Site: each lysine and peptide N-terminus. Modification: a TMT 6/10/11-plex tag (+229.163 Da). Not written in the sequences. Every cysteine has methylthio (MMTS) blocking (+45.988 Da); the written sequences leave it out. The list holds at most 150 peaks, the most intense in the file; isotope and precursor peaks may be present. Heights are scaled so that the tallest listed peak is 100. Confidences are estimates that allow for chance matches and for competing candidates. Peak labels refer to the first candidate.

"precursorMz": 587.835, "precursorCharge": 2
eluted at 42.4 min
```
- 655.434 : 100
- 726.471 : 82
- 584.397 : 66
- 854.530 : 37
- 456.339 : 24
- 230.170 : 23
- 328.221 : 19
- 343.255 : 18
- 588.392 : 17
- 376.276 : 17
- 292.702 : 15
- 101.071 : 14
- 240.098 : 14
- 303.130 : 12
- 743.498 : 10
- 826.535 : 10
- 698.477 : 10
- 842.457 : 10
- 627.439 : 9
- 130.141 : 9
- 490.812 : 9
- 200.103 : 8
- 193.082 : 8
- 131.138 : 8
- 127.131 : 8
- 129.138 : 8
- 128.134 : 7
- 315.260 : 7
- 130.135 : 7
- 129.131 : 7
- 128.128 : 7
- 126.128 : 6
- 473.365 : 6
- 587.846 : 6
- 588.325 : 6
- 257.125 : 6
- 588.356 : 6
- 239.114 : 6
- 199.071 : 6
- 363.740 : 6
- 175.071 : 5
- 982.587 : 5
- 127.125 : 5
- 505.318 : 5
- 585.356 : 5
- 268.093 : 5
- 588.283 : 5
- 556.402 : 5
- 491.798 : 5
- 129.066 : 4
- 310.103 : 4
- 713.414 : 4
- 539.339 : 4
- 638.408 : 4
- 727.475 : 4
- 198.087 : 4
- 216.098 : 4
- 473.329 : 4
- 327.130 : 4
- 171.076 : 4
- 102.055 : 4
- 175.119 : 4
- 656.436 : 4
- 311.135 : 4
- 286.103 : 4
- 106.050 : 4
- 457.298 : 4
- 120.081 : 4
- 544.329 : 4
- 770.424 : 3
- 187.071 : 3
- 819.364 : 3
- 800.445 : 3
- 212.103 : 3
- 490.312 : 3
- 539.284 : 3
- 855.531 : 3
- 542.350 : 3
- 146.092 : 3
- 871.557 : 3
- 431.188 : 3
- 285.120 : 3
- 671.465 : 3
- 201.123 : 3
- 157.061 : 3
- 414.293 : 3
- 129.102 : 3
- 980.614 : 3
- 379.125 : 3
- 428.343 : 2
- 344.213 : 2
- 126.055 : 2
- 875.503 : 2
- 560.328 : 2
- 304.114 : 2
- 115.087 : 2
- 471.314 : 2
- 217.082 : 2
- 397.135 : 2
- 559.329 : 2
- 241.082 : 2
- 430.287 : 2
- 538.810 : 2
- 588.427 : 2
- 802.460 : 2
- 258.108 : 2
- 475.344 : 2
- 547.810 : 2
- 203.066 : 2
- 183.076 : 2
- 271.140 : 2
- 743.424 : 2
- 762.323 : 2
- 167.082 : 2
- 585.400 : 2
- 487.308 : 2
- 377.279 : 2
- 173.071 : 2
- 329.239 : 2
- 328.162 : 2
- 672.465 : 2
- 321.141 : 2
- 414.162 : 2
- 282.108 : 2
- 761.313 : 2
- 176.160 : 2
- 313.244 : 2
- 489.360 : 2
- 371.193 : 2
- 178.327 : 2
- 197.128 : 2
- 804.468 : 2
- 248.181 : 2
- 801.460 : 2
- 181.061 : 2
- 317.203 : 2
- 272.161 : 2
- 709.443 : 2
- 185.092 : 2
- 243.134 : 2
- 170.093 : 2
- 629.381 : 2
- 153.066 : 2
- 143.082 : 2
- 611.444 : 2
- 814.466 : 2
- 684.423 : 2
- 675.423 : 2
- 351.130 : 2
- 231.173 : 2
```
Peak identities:
655.434 b4
726.471 b5
584.397 b3
854.530 b6
456.339 b2
230.170 cleaved tag
343.255 b1
101.071 Q immonium
303.130 y3-H2O
826.535 a6
698.477 a5
627.439 a4
130.141 tag reporter
200.103 int(QA)
193.082 y2
131.138 tag reporter
127.131 tag reporter
129.138 tag reporter
128.134 tag reporter
315.260 a1
130.135 tag reporter
129.131 tag reporter
128.128 tag reporter
126.128 tag reporter
257.125 int(QQ)
175.071 y2-H2O
982.587 b7
127.125 tag reporter
556.402 a3
638.408 b4-NH3
727.475 b5 isotope
198.087 int(QS-H2O)
216.098 int(QS)
656.436 b4 isotope
106.050 y1
855.531 b6 isotope
431.188 y4-H2O
428.343 a2
304.114 y3-NH3
115.087 int(AA-CO)
271.140 int(QAA)
585.400 b3 isotope
328.162 int(AQQ)
321.141 y3
709.443 b5-NH3
143.082 int(AA)
231.173 cleaved tag isotope
Assignment: LLQAAQQSS
Posterior probability: 0.99
Mods: only the fixed ones
Molecular formula: C47[13C]4H88N13[15N]O17
Share of listed intensity explained: 60%
Bond coverage: 8 of 8
From protein: Protein PET100 homolog, mitochondrial (Pet100, P0DJE0)
Residues: 68-76
Protein's organism: Mus musculus
Residues the ladder does not order: none

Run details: Derived from Mus musculus. Proteolysis: trypsin. MS used: Orbitrap Fusion Lumos.